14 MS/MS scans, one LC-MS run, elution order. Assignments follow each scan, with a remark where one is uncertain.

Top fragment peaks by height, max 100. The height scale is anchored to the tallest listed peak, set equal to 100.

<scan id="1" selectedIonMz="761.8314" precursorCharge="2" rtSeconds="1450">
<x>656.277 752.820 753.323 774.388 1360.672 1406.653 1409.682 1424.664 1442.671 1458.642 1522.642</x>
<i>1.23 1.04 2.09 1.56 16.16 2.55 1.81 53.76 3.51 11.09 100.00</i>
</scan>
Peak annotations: b8-98 at 774.388, prec-18^2+ at 752.820, prec-17^2+ at 753.323, prec at 1522.642
Ranking:
#1 RGAFSSVS[+79.9663]M[+15.9949]SGGAGR (prob. 20%)
#2 RGAFSS[+79.9663]VSM[+15.9949]SGGAGR (prob. 15%)
#3 RGAFS[+79.9663]SVSM[+15.9949]SGGAGR (prob. 15%)
#4 RGAFSSVSM[+15.9949]S[+79.9663]GGAGR (prob. 10%)
#5 none of these (prob. 40%)
Too few site-determining ions to place the modification firmly.
Measured neutral mass: 1521.648 Da

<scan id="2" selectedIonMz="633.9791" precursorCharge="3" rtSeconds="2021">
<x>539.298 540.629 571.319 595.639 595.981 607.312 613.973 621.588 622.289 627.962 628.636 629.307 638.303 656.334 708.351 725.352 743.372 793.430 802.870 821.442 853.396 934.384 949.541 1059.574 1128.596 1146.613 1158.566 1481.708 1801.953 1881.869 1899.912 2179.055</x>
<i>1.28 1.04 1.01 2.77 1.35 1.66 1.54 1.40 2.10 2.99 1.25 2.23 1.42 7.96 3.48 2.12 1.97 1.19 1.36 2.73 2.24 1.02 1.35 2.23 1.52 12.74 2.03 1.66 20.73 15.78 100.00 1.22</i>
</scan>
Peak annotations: y6 at 656.334, b5 at 708.351, b6 at 821.442, b7 at 949.541, b8^2+ at 539.298, y7-98 at 725.352, y8-17 at 934.384, b8-18 at 1059.574, b9-98 at 1146.613, b12-18 at 1481.708, prec at 1899.912
Ranking:
#1 IRDWHLKQS[+79.9663]PASPER (prob. 85%)
#2 none of these (prob. 15%)
Species: Homo sapiens
Measured neutral mass: 1898.915 Da

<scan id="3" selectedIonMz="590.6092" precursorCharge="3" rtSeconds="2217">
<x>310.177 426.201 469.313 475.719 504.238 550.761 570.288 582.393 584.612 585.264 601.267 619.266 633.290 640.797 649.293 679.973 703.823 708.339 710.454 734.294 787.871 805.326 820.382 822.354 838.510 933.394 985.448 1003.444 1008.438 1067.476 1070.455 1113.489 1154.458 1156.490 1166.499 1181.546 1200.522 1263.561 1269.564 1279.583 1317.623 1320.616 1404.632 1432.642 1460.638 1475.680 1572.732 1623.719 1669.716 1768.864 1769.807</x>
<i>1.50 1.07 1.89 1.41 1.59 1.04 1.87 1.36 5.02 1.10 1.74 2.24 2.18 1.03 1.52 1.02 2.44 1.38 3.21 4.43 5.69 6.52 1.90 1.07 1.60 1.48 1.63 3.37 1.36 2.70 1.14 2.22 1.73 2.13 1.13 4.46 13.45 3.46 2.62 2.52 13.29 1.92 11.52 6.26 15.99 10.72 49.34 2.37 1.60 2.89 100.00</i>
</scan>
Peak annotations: y2 at 310.177, y4 at 570.288, y6 at 820.382, y10 at 1317.623, y11 at 1404.632, y12 at 1475.680, y13 at 1572.732, b9^2+ at 475.719, b10 at 1113.489, b11 at 1200.522, b12^2+ at 649.293, b13 at 1460.638, b14 at 1623.719, b9-17 at 933.394, b12-18 at 1279.583, a13 at 1432.642, prec-18^3+ at 584.612, prec at 1769.807
Ranking:
#1 QS[-18.0106]PASPERDYSPYYK (prob. 85%)
#2 none of these (prob. 15%)
Species: Homo sapiens
Measured neutral mass: 1768.806 Da

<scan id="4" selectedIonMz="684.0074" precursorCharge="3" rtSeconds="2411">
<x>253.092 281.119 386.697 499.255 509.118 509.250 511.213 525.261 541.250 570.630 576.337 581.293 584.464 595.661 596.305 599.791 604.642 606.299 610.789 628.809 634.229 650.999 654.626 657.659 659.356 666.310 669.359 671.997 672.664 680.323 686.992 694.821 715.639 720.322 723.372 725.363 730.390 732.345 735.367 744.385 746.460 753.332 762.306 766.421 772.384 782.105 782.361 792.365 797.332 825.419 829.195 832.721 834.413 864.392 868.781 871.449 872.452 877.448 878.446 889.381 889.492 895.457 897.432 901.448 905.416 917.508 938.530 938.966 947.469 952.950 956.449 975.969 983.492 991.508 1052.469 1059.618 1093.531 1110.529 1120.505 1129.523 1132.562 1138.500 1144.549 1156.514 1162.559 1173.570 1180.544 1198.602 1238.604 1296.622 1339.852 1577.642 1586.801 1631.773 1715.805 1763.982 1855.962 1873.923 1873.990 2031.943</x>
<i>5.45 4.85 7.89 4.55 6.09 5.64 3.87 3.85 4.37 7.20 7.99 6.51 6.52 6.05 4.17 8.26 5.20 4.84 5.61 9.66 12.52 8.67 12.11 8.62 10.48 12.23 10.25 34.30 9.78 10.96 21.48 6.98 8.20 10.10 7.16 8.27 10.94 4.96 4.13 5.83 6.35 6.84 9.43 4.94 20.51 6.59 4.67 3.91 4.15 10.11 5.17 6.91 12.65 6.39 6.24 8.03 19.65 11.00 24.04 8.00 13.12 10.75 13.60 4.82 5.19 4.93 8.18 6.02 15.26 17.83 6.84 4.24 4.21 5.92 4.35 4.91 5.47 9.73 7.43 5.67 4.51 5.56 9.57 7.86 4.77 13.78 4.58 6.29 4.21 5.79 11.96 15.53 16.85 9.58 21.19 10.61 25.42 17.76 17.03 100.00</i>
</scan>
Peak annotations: y5 at 576.337, y6 at 723.372, y8 at 895.457, y15^2+ at 825.419, b7 at 772.384, b7^2+ at 386.697, b8 at 871.449, b12^2+ at 628.809, b16 at 1715.805, y8-18 at 877.448, y10-17 at 1093.531, y11-17 at 1162.559, y17-18 at 1873.923, b12-18 at 1238.604, a7 at 744.385
Ranking:
#1 SAELNKEVS[-18.0106]TNTAM[+15.9949]IQTSK (prob. 60%)
#2 SAELNKEVST[-18.0106]NTAM[+15.9949]IQTSK (prob. 15%)
#3 SAELNKEVSTNT[-18.0106]AM[+15.9949]IQTSK (prob. 15%)
Too few site-determining ions to place the modification firmly.
Species: Homo sapiens
Measured neutral mass: 2049.000 Da

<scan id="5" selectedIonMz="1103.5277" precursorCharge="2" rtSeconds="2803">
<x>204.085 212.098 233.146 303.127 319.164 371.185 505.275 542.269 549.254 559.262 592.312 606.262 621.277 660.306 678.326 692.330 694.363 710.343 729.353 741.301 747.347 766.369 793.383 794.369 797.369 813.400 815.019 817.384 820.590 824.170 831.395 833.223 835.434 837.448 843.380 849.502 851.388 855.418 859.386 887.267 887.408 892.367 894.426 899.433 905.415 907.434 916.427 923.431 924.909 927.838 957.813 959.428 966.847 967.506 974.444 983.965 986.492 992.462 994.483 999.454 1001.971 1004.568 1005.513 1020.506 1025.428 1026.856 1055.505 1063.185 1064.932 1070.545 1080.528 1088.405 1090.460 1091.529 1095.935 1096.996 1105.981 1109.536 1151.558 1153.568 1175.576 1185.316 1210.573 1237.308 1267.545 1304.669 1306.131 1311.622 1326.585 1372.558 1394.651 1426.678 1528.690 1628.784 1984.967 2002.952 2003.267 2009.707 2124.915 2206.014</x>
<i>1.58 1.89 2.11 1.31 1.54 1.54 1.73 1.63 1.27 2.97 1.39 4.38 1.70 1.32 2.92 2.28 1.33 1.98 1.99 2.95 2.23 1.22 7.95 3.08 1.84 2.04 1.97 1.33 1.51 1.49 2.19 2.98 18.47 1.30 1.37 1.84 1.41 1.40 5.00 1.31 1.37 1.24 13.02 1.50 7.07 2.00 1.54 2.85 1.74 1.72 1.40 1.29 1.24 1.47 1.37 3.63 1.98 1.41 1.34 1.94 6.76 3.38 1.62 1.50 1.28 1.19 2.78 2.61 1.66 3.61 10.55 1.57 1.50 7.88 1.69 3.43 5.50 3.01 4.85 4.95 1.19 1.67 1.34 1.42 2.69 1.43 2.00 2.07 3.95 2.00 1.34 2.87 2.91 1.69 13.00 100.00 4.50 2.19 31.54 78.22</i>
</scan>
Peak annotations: y5 at 592.312, y7 at 766.369, y9 at 994.483, y10 at 1091.529, y13 at 1394.651, b13 at 1326.585, y16-18^2+ at 817.384
Ranking:
#1 IDDIPGLSDTSPDLSSRSSSR at M+1 (prob. 50%)
#2 none of these (prob. 50%)
Measured neutral mass: 2205.041 Da (M+1 peak)

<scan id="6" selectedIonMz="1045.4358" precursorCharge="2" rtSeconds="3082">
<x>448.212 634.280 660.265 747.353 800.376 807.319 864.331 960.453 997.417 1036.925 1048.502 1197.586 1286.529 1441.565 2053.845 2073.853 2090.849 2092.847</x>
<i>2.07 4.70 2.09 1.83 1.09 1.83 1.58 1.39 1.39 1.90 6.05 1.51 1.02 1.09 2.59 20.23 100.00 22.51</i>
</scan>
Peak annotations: y4 at 448.212, y6 at 634.280, y7 at 747.353, b6 at 660.265, b7 at 807.319, b8 at 864.331, prec-17^2+ at 1036.925
Ranking:
#1 GDRSEDFGVNEDLADSDAR with a sodium ion in place of a proton (+21.982 Da) (unlocalised) (prob. 40%)
#2 none of these (prob. 60%)
Measured neutral mass: 2088.857 Da

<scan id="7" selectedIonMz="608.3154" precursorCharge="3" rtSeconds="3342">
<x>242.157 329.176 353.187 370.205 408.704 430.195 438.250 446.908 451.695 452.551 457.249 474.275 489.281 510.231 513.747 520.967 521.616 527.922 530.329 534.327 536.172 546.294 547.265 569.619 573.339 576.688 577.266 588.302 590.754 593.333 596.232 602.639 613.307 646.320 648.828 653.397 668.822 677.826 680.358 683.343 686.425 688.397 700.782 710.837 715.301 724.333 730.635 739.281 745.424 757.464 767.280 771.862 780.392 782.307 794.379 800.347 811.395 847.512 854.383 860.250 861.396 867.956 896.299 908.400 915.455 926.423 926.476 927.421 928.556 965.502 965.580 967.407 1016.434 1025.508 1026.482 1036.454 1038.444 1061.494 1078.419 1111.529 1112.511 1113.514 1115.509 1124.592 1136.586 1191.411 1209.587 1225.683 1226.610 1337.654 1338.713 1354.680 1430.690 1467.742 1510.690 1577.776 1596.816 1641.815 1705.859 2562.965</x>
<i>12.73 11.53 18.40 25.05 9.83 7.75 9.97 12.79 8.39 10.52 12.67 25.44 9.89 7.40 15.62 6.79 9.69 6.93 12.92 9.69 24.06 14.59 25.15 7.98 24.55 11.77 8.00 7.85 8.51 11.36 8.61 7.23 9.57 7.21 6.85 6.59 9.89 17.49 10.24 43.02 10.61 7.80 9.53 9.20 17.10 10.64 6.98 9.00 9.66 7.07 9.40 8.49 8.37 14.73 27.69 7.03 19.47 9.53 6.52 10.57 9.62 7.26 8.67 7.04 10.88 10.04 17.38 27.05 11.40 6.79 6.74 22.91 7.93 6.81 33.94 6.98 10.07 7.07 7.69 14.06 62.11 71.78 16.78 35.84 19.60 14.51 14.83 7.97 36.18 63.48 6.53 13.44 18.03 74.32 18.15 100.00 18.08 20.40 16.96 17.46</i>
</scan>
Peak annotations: y5 at 546.294, y6 at 683.343, y8 at 927.421, y9 at 1026.482, y9^2+ at 513.747, y10 at 1113.514, y11 at 1226.610, y12 at 1354.680, y12^2+ at 677.826, y13 at 1467.742, y7-18 at 794.379, y11-17 at 1209.587, y12-17 at 1337.654, y12-18^2+ at 668.822, y14-18 at 1577.776, y15-18 at 1705.859, prec-17^3+ at 602.639
Ranking:
#1 VQQLQISVDQ[+0.9840]HGDNLK (prob. 75%)
#2 none of these (prob. 25%)
Measured neutral mass: 1821.924 Da

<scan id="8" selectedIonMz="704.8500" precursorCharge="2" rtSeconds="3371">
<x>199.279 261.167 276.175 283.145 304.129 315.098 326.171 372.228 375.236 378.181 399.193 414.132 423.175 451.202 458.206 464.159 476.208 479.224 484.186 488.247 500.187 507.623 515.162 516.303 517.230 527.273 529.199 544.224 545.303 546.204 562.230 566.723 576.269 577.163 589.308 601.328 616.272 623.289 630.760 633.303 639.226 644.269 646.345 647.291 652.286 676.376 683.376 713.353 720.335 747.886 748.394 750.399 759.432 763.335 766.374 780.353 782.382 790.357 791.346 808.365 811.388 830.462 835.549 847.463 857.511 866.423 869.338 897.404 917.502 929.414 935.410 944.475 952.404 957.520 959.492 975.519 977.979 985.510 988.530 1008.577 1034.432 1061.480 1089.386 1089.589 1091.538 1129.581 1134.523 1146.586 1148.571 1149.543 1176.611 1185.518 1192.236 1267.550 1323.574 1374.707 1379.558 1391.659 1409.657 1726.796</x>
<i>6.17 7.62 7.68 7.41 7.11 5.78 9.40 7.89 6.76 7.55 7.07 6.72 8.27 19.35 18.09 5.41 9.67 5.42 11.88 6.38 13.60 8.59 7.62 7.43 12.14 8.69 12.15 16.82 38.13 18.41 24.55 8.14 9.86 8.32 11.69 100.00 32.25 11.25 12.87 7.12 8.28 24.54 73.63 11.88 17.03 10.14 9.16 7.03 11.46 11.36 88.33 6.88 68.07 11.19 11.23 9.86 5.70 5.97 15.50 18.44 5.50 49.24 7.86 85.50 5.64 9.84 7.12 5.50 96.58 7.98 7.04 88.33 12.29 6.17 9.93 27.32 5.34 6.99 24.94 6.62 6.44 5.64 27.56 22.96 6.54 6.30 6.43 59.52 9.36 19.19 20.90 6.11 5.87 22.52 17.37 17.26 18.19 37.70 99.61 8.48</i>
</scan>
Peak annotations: y3 at 375.236, y5 at 601.328, y6 at 748.394, y7 at 847.463, y8 at 975.519, y10 at 1146.586, b5 at 562.230, b7 at 808.365, y8-18 at 957.520, b5-18 at 544.224, b6-17 at 644.269, b7-18 at 790.357, b7-17 at 791.346, int(PEV) at 326.171
Ranking:
#1 VM[+31.9898]GNQVFPEVTR (prob. 85%)
#2 none of these (prob. 15%)
Species: Homo sapiens
Measured neutral mass: 1407.685 Da

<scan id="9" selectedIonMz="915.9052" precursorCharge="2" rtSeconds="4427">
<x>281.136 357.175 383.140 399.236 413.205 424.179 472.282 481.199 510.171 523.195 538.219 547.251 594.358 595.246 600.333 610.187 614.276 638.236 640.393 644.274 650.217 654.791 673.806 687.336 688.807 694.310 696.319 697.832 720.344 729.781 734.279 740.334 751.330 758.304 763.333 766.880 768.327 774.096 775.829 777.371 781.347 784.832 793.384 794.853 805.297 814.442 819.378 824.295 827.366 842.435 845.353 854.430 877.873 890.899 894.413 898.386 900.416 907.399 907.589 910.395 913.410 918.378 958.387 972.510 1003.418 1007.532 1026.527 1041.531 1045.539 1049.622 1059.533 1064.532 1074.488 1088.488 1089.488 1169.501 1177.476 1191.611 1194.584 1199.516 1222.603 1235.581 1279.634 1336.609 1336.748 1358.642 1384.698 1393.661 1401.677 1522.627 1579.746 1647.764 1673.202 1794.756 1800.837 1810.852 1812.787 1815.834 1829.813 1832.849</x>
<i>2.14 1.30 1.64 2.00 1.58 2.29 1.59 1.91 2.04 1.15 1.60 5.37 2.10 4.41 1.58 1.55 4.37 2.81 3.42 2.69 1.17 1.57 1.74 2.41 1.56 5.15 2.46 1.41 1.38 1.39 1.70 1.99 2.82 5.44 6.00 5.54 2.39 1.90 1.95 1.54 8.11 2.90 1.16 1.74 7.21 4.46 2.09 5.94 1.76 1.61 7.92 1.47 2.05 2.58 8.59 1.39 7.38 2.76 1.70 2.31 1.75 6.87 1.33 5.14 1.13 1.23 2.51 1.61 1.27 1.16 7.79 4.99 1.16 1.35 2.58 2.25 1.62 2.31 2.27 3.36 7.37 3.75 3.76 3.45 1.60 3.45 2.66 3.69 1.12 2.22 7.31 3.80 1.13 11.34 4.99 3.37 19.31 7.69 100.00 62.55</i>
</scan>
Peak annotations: y4 at 547.251, y5 at 694.310, y6 at 781.347, y8 at 1007.532, y9 at 1064.532, b4 at 357.175, b5 at 510.171, b6 at 638.236, b8 at 824.295, y6-18 at 763.333, prec-17^2+ at 907.399
Ranking:
#1 AGVEEQEGLLSFQEDR plus an aluminium ion in place of three protons (+23.958 Da), site not determined (prob. 40%)
#2 none of these (prob. 60%)
Measured neutral mass: 1829.796 Da

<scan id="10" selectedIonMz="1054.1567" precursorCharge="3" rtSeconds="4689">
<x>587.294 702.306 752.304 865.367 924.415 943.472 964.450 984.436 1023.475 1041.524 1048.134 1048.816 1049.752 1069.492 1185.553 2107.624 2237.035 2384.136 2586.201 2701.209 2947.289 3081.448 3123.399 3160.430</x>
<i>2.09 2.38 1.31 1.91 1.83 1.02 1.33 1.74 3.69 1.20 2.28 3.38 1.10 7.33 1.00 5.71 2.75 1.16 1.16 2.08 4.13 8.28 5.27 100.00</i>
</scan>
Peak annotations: y5 at 587.294, y6 at 702.306, y8 at 943.472, y18^2+ at 1069.492, y19 at 2237.035, y20 at 2384.136, b8 at 924.415, b9 at 1023.475, prec-18^3+ at 1048.134
Ranking:
#1 IVTM[+15.9949]DSNFVPVNDKYSM[+31.9898]VELQDPNSNR (prob. 35%)
#2 none of these (prob. 65%)
Measured neutral mass: 3159.448 Da

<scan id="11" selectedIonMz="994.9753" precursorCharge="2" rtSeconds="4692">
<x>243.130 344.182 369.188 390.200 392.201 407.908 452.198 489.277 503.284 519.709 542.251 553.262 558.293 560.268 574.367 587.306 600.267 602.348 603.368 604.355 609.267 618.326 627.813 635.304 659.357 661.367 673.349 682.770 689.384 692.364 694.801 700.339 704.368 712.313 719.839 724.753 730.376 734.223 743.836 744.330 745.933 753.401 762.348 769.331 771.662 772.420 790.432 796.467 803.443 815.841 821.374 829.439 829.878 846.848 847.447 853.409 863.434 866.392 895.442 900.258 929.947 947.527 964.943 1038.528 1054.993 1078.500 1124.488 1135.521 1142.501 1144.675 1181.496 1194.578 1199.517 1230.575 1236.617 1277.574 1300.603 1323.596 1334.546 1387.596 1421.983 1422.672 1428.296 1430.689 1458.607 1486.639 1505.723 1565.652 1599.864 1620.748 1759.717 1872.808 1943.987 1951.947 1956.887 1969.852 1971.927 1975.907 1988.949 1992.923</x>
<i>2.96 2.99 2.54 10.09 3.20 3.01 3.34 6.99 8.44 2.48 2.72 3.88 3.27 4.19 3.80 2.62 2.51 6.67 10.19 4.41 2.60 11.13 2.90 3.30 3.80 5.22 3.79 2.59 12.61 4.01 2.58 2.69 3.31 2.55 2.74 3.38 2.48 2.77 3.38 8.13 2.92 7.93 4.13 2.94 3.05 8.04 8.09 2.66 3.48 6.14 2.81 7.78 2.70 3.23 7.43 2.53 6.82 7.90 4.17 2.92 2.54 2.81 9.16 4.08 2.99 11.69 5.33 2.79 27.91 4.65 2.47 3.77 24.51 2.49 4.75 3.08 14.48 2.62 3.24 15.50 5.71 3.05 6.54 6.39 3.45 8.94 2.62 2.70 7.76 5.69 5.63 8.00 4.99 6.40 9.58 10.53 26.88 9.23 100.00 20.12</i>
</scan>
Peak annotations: y5 at 553.262, y7 at 769.331, y8 at 866.392, y10 at 1142.501, y11 at 1199.517, y11^2+ at 600.267, y13 at 1387.596, y14^2+ at 743.836, b2 at 243.130, b3 at 390.200, b4 at 503.284, b5 at 602.348, b6 at 689.384, b7 at 790.432, b8 at 847.447, y10-64 at 1078.500, y10-18 at 1124.488, y11-64 at 1135.521, y11-18 at 1181.496, y13-64 at 1323.596, y14-64 at 1422.672, b7-18 at 772.420, b8-18 at 829.439, b14-18 at 1505.723, prec at 1988.949
Ranking:
#1 LEFIVSTGP[+15.9949]YPSESAM[+15.9949]TK (prob. 70%)
#2 none of these (prob. 30%)
Measured neutral mass: 1987.936 Da

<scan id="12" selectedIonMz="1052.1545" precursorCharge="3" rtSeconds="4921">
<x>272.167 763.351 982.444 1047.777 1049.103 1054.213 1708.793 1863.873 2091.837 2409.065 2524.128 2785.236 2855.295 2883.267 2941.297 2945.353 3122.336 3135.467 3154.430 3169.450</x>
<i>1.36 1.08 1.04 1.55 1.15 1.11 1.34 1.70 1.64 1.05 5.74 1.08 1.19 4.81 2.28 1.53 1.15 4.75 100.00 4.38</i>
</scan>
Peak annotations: -
Ranking: no reliable match
Measured neutral mass: 3153.442 Da

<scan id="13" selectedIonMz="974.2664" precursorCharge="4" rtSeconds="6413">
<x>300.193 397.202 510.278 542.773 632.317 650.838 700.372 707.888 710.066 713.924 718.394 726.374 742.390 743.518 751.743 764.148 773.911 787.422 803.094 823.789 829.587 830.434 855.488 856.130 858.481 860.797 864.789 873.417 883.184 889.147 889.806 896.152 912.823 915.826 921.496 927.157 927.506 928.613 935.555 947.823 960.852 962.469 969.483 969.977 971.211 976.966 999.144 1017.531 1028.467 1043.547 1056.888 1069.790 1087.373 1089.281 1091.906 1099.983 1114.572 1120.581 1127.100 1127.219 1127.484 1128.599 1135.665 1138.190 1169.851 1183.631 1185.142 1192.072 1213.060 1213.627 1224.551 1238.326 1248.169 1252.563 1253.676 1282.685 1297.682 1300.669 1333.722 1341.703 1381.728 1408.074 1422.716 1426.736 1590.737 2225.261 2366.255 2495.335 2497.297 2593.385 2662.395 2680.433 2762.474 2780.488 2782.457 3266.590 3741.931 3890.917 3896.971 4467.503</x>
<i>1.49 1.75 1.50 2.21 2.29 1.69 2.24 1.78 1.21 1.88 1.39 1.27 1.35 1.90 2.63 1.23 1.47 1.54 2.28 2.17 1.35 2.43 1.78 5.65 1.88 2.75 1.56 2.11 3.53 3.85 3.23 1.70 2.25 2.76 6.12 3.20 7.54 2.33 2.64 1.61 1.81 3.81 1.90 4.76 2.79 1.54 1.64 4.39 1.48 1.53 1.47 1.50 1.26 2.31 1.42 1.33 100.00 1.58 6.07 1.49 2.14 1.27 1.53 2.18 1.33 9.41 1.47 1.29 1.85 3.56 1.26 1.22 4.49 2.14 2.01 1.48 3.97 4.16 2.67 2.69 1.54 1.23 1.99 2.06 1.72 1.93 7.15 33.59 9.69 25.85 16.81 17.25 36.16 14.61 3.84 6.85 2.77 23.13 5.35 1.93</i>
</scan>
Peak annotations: y6 at 632.317, y10 at 1017.531, y11 at 1114.572, y12 at 1213.627, y13 at 1300.669, y13^2+ at 650.838, y14^2+ at 700.372, b18^2+ at 858.481, b23^2+ at 1127.100, b23^3+ at 751.743, b24 at 2366.255, b24^2+ at 1183.631, b25 at 2495.335, b25^2+ at 1248.169, b26^2+ at 1297.682, b28 at 2780.488, b28^3+ at 927.506, y13-18 at 1282.685, y14-18 at 1381.728, b16-18^2+ at 742.390, b28-18 at 2762.474, int(APEV) at 397.202
Ranking:
#1 VSAPEVSVGHKGGK[+14.0157]PGLTIQAPQLEVSVPSANIEGLEGK (prob. 10%)
#2 VSAPEVSVGHK[+14.0157]GGKPGLTIQAPQLEVSVPSANIEGLEGK (prob. 10%)
#3 VSAPE[+14.0157]VSVGHKGGKPGLTIQAPQLEVSVPSANIEGLEGK (prob. 10%)
#4 none of these (prob. 70%)
Too few site-determining ions to place the modification firmly.
Measured neutral mass: 3893.036 Da

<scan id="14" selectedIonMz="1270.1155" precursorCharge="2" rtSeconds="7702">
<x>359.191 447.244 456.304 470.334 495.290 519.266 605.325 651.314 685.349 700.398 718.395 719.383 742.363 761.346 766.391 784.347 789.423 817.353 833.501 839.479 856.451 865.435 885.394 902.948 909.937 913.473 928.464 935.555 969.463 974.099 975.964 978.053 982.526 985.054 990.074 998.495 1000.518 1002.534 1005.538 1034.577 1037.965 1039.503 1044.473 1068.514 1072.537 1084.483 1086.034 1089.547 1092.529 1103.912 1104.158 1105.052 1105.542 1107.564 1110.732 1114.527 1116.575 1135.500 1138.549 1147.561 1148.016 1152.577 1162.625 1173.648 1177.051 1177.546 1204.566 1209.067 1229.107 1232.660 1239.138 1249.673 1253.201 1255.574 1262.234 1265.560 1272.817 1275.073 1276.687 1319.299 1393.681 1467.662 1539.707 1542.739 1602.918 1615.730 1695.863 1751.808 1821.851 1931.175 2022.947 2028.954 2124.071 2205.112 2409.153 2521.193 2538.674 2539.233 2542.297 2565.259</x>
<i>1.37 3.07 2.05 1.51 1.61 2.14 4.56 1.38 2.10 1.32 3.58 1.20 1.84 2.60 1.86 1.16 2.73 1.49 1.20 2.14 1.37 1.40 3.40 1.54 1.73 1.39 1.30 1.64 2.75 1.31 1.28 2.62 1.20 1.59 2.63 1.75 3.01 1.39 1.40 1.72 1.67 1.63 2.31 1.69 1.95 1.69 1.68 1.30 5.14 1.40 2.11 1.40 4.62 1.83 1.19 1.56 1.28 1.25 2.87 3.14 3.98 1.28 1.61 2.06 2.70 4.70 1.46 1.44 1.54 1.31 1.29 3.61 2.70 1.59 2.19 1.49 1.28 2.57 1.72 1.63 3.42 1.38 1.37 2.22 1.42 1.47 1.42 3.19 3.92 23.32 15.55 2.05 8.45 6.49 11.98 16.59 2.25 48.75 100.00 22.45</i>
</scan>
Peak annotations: y4 at 447.244, y7 at 718.395, y8 at 789.423, y10 at 1000.518, y11 at 1147.561, b7 at 685.349, b12 at 1162.625, b15 at 1539.707, b18 at 1821.851, b24^2+ at 1204.566, y10-18 at 982.526, y19-18^2+ at 975.964, b15-18^2+ at 761.346, b23-17^2+ at 1138.549, prec at 2539.233
Ranking:
#1 VADALTNAVAHVDDM[+15.9949]PNALSALSDL (prob. 75%)
#2 none of these (prob. 25%)
Measured neutral mass: 2538.216 Da

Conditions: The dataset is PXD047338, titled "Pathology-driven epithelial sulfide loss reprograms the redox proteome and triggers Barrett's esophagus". The sample derives from Homo sapiens. Sample conditions: material: esophageal biopsy. For digestion, trypsin was used. Instrument for these spectra: timsTOF Pro 2.